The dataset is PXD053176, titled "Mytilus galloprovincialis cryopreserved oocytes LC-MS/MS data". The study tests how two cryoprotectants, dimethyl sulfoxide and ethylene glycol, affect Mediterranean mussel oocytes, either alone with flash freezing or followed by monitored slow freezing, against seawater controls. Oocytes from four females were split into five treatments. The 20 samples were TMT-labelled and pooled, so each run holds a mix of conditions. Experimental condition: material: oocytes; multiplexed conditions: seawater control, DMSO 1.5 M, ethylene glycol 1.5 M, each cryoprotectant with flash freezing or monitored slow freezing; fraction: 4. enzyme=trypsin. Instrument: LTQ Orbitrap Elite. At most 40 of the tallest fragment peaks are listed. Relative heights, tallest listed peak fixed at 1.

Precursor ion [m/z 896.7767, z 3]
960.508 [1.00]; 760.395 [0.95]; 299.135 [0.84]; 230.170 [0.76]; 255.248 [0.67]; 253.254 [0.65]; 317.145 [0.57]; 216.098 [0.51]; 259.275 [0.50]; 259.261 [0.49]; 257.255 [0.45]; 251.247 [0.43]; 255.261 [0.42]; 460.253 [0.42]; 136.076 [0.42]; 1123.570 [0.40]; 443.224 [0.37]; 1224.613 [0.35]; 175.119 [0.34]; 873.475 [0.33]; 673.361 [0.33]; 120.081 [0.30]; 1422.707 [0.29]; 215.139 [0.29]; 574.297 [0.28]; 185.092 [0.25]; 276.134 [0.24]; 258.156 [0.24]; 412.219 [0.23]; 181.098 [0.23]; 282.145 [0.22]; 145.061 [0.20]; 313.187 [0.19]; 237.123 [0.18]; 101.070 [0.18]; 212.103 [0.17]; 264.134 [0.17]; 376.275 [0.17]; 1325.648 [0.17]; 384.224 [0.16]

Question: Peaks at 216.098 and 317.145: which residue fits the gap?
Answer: A residue mass of 101.048, that of threonine (T), matches the observed gap of 101.047.

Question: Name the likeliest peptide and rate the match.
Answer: SGATITSQFQSASPTTYSLSVNPSTR (confidence 99%)

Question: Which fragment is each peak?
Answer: 101.070 immonium Q, 120.081 immonium F, 136.076 immonium Y, 145.061 b2, 175.119 y1, 185.092 internal SP, 212.103 internal NP, 215.139 internal TI, 216.098 b3, 258.156 y2-18, 276.134 internal QF, 299.135 b4-18, 317.145 b4, 412.219 b5-18, 443.224 y4-17, 460.253 y4, 574.297 y5, 673.361 y6, 760.395 y7, 873.475 y8, 960.508 y9, 1123.570 y10, 1224.613 y11, 1422.707 y13

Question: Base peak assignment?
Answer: m/z 960.508: y9, the last 9 residues (SLSVNPSTR), charge 1+.

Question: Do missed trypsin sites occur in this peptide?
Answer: No, none.